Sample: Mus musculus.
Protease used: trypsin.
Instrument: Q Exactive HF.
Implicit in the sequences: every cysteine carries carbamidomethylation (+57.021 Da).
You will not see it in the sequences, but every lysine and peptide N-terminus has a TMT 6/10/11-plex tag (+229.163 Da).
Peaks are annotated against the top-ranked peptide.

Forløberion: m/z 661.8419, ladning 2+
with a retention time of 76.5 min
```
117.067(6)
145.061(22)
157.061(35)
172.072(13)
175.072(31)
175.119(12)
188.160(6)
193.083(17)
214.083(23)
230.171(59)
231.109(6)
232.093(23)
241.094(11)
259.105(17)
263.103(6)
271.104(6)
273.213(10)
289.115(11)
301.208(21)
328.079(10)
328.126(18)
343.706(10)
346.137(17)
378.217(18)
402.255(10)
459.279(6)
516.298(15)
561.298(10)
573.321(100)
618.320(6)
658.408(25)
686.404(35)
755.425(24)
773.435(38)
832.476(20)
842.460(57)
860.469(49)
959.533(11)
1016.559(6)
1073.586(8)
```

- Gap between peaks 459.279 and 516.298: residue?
  The residue mass of glycine (G) is 57.021, which matches the gap of 57.019.

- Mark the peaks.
  - 193.083: y2
- 301.208: b1
- 402.255: b2
- 459.279: b3
- 516.298: b4
- 573.321: b5
- 686.404: b6
- 773.435: b7
- 860.469: b8
- 959.533: b9
- 1016.559: b10
- 1073.586: b11
- 175.072: y2-H2O
- 232.093: y3-H2O
- 289.115: y4-H2O
- 346.137: y5-H2O
- 755.425: b7-H2O
- 842.460: b8-H2O
- 273.213: a1
- 658.408: a6
- 832.476: a8
- 117.067: int. GS-CO
- 145.061: int. GS
- 172.072: int. GGG
- 259.105: int. GGGS
- 230.171: intact tag

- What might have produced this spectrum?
  #1 ATGGGLSSVGGGSS [firm, 99%]

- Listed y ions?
  y2.

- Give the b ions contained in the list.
  b1, b2, b3, b4, b5, b6, b7, b8, b9, b10 and b11.

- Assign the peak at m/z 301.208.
  m/z 301.208, ion b1, the first residue (A), charge 1+.